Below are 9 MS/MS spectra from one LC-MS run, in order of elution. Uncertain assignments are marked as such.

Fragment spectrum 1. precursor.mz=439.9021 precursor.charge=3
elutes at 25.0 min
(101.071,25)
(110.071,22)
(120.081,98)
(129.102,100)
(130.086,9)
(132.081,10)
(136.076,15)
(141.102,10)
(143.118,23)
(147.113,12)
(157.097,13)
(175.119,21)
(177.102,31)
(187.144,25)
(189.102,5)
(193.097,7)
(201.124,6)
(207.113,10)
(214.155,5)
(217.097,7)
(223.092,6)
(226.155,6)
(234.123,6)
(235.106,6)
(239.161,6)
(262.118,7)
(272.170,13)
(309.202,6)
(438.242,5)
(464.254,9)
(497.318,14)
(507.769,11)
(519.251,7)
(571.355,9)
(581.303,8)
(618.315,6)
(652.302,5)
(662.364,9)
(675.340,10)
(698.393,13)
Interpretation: GVFSTQSNPKPR
Estimated confidence: confident, 99%
Mass error: +0.6 ppm
Explained intensity: 57%
Explained peaks: 101.071 = imm(Q); 120.081 = imm(F); 129.102 = a2; 157.097 = b2; 175.119 = y1; 207.113 = int(FS-CO); 217.097 = int(FS-H2O); 226.155 = int(PK); 235.106 = int(FS); 272.170 = y2; 464.254 = y8^2+; 497.318 = y4; 507.769 = y9^2+; 581.303 = y10^2+; 698.393 = y6

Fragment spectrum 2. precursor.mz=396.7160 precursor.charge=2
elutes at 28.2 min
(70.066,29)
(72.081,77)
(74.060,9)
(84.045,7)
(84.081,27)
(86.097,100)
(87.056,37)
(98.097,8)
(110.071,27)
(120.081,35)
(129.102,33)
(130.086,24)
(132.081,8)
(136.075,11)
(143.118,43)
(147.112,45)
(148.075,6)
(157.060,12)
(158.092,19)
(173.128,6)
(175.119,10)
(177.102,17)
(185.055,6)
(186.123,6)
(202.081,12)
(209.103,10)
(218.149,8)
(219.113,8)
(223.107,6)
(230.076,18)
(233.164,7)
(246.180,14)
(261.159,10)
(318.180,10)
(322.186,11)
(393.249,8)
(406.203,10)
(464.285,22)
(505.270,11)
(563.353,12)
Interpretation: [Carbamidomethyl]-GDVAFVK
Estimated confidence: likely, 70%
Explained peaks: 72.081 = imm(V); 84.081 = imm(K-NH3); 87.056 = a1; 120.081 = imm(F); 129.102 = y1-H2O; 130.086 = y1-NH3; 147.112 = y1; 202.081 = a2; 230.076 = b2; 246.180 = y2; 318.180 = int(VAF); 393.249 = y3; 464.285 = y4; 563.353 = y5

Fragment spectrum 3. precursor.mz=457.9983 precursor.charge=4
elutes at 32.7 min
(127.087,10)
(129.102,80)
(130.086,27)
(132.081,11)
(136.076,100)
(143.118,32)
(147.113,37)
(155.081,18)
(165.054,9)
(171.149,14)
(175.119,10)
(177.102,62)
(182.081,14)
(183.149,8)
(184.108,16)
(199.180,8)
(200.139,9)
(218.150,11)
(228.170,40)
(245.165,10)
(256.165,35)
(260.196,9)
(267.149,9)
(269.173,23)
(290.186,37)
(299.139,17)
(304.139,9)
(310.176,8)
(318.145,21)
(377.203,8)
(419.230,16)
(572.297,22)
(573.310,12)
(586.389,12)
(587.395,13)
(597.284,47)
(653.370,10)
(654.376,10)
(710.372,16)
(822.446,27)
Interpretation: [Carbamidomethyl]-VVYPGLPSHPQHELAK
Estimated confidence: possible, 40%
Explained peaks: 127.087 = int(PG-CO); 129.102 = a1; 130.086 = y1-NH3; 136.076 = imm(Y); 147.113 = y1; 155.081 = int(PG); 200.139 = y2-H2O; 218.150 = y2; 228.170 = a2; 256.165 = b2; 318.145 = int(YPG); 419.230 = b3; 572.297 = y10^2+; 822.446 = y7

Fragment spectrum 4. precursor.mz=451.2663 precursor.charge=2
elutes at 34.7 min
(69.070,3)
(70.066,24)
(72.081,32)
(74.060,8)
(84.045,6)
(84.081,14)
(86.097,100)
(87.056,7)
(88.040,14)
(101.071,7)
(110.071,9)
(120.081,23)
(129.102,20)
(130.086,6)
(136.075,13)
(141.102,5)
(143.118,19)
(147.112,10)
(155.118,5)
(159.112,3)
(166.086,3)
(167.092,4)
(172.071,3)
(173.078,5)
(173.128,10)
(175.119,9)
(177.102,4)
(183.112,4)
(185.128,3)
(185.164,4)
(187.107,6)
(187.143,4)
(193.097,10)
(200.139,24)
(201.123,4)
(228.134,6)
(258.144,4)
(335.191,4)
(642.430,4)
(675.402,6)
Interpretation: no reliable match

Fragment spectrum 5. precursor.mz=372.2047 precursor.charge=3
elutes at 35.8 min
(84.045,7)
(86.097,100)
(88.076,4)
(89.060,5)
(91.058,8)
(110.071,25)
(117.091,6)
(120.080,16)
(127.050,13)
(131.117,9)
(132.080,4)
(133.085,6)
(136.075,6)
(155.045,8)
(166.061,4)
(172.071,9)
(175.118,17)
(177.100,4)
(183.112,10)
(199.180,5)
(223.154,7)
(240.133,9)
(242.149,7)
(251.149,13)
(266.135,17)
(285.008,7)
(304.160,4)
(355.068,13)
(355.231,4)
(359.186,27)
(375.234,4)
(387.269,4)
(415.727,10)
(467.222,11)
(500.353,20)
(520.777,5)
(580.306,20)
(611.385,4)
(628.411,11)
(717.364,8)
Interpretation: GNILHLYER
Estimated confidence: confident, 99%
Mass error: -0.7 ppm
Explained intensity: 59%
Explained peaks: 84.045 = imm(E-H2O); 86.097 = imm(L/I); 110.071 = imm(H); 136.075 = imm(Y); 155.045 = b2-NH3; 172.071 = b2; 175.118 = y1; 223.154 = int(LH-CO); 251.149 = int(LH); 304.160 = y2; 359.186 = y5^2+; 415.727 = y6^2+; 467.222 = y3; 520.777 = y8-NH3^2+; 580.306 = y4; 717.364 = y5

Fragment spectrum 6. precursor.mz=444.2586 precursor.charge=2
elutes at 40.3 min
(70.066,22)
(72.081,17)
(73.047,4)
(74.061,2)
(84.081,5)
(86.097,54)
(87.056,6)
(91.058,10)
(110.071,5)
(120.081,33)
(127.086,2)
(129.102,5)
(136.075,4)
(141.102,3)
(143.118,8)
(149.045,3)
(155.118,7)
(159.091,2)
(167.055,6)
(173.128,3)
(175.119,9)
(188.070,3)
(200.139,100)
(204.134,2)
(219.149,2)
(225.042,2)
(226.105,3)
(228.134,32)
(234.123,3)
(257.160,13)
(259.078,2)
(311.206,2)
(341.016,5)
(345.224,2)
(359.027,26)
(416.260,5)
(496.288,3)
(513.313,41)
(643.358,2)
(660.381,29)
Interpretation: [Carbamidomethyl]-GLFPAGIR
Estimated confidence: likely, 70%
Explained peaks: 70.066 = imm(P); 86.097 = imm(L/I); 87.056 = a1; 120.081 = imm(F); 175.119 = y1; 200.139 = a2; 228.134 = b2; 257.160 = y5^2+; 345.224 = y3; 416.260 = y4; 496.288 = y5-NH3; 513.313 = y5; 643.358 = y6-NH3; 660.381 = y6

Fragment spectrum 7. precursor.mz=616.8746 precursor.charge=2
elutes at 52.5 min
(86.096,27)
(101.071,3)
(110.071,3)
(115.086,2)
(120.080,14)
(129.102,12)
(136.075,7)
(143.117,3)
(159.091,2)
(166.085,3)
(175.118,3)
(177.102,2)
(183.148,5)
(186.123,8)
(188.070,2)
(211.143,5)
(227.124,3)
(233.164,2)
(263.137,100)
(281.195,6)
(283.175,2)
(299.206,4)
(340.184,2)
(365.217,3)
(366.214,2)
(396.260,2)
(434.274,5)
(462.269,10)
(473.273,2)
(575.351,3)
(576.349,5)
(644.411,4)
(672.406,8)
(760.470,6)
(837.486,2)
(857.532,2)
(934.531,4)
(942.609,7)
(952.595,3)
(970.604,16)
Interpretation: GKLPPGPIPLPF
Estimated confidence: confident, 99%
Mass error: +1.4 ppm
Explained intensity: 76%
Explained peaks: 86.096 = imm(L/I); 120.080 = imm(F); 166.085 = y1; 183.148 = int(LP-CO); 186.123 = b2; 211.143 = int(LP); 263.137 = y2; 281.195 = b3-H2O; 299.206 = b3; 365.217 = int(LPPG); 396.260 = b4; 462.269 = int(PPGPI); 473.273 = y4; 575.351 = int(PGPIPL); 760.470 = b8; 837.486 = y8; 934.531 = y9; 942.609 = a10; 952.595 = b10-H2O; 970.604 = b10

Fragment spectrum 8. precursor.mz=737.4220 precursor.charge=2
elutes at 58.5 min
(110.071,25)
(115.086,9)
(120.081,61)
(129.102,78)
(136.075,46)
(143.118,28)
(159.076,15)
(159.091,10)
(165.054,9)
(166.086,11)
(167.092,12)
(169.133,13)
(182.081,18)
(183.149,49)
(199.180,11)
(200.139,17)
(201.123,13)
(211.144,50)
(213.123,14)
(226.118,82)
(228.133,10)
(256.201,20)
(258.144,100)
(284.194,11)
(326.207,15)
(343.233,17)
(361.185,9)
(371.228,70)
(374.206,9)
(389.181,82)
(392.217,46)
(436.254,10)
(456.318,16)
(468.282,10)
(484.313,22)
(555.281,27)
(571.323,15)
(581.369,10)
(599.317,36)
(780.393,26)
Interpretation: TGVLIPIPQYPLY
Estimated confidence: confident, 99%
Mass error: +1.0 ppm
Explained intensity: 49%
Explained peaks: 136.075 = imm(Y); 159.076 = b2; 182.081 = y1; 258.144 = b3; 343.233 = a4; 371.228 = b4; 374.206 = y3-H2O; 389.181 = int(PQY); 392.217 = y3; 436.254 = int(PIPQ); 456.318 = a5; 484.313 = b5; 555.281 = y4; 581.369 = b6; 599.317 = int(PIPQY); 780.393 = y6

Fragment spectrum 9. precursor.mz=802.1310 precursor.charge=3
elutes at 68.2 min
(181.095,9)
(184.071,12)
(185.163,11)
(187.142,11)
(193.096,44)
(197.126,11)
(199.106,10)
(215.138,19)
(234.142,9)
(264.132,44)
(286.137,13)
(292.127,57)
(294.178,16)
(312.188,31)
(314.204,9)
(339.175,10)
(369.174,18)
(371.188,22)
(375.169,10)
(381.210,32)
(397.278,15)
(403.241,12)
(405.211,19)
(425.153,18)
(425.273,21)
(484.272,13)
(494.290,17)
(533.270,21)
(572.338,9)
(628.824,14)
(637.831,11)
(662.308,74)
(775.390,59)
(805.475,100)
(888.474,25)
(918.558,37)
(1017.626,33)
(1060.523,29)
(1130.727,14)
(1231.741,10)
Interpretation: [Carbamidomethyl]-YALQELLGDITLVIPTLIFSK
Estimated confidence: likely, 75%
Explained peaks: 181.095 = int(PT-H2O); 187.142 = int(IT-CO); 193.096 = a1; 197.126 = int(IT-H2O); 199.106 = int(PT); 215.138 = int(IT); 234.142 = y2; 264.132 = a2; 286.137 = int(LGD); 292.127 = b2; 294.178 = int(IPT-H2O); 312.188 = int(IPT); 314.204 = int(TLV); 371.188 = int(LQE); 381.210 = y3; 403.241 = y7^2+; 405.211 = b3; 425.273 = int(IPTL); 484.272 = int(LQEL); 494.290 = y4; 533.270 = b4; 572.338 = int(PTLIF); 662.308 = b5; 775.390 = b6; 805.475 = y7; 888.474 = b7; 918.558 = y8; 1017.626 = y9; 1060.523 = b9

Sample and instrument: The sample: material: liver. Protease for the digest: trypsin. MS/MS fragmentation: HCD.